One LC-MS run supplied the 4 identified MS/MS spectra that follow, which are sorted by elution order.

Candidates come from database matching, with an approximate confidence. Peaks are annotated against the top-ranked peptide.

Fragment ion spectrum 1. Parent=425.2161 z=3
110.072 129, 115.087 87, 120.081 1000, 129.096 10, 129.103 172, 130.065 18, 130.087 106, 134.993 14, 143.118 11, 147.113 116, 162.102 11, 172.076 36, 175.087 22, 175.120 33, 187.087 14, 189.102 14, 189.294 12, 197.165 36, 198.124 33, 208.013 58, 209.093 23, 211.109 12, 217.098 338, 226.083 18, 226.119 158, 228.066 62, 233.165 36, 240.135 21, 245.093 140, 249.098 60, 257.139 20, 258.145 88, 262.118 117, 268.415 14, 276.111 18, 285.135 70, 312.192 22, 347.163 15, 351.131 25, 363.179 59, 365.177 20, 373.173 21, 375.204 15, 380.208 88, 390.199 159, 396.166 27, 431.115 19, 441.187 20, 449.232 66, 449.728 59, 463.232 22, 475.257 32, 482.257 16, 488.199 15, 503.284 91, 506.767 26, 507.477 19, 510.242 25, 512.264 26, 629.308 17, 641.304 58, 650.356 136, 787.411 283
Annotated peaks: 147.113 -> y1, 390.199 -> y3, 503.284 -> y4, 650.356 -> y5, 787.411 -> y6, 506.767 -> y8^2, 262.118 -> b2, 129.103 -> y1-H2O, 130.087 -> y1-NH3, 258.145 -> y2-H2O, 373.173 -> y3-NH3, 187.087 -> y3-NH3^2, 449.232 -> y7-H2O^2, 449.728 -> y7-NH3^2, 245.093 -> b2-NH3, 198.124 -> int(PQ-CO), 226.119 -> int(PQ), 257.139 -> int(HF-CO), 285.135 -> int(HF), 363.179 -> int(PQH), 375.204 -> int(FLN), 512.264 -> int(HFLN), 110.072 -> immonium H, 120.081 -> immonium F
What it could be:
  FNPQHFLNEK (prob. 99%)

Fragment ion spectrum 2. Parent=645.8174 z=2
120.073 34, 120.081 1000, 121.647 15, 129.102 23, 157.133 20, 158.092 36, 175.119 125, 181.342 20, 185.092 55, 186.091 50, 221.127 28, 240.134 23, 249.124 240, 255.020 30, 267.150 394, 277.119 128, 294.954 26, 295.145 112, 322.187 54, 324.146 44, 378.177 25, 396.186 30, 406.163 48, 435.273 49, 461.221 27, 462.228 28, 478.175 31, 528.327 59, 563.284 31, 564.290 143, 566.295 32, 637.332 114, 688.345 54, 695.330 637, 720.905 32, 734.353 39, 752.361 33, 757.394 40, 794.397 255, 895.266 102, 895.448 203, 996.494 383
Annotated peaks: 175.119 -> y1, 322.187 -> y2, 564.290 -> y4, 695.330 -> y5, 794.397 -> y6, 895.448 -> y7, 996.494 -> y8, 295.145 -> b2, 158.092 -> y1-NH3, 563.284 -> y9-H2O^2, 378.177 -> b3-H2O, 267.150 -> a2, 221.127 -> int(FT-CO), 249.124 -> int(FT), 120.081 -> immonium F
What it could be:
  FFTTVMQNFR (prob. 99%)

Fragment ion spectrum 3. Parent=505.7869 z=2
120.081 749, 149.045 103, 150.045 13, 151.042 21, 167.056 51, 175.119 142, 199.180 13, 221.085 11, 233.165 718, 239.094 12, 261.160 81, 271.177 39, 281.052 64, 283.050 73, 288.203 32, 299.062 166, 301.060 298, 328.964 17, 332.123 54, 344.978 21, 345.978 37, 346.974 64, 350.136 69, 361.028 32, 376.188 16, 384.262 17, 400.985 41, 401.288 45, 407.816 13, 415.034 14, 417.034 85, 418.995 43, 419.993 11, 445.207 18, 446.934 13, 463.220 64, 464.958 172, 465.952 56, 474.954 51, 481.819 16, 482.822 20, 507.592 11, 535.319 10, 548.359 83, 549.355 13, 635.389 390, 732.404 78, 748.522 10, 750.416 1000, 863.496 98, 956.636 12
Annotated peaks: 175.119 -> y1, 288.203 -> y2, 401.288 -> y3, 548.359 -> y4, 635.389 -> y5, 750.416 -> y6, 863.496 -> y7, 261.160 -> b2, 376.188 -> b3, 463.220 -> b4, 271.177 -> y2-NH3, 384.262 -> y3-NH3, 732.404 -> y6-H2O, 445.207 -> b4-H2O, 233.165 -> a2, 332.123 -> int(DSF-H2O), 350.136 -> int(DSF), 120.081 -> immonium F
What it could be:
  FIDSFLIR (prob. 99%)

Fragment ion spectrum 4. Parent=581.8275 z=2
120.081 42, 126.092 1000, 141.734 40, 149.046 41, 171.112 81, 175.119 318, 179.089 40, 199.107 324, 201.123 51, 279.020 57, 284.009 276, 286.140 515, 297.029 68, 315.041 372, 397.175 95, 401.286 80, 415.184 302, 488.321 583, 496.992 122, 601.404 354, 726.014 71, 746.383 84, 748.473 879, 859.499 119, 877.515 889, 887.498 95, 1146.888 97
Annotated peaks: 175.119 -> y1, 401.286 -> y3, 488.321 -> y4, 601.404 -> y5, 748.473 -> y6, 877.515 -> y7, 286.140 -> b2, 415.184 -> b3, 859.499 -> y7-H2O, 397.175 -> b3-H2O, 201.123 -> int(LS), 120.081 -> immonium F
What it could be:
  [Acetyl]-DKEFLSLLR (prob. 98%)

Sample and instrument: Source organism: Homo sapiens. The fragments were produced by HCD.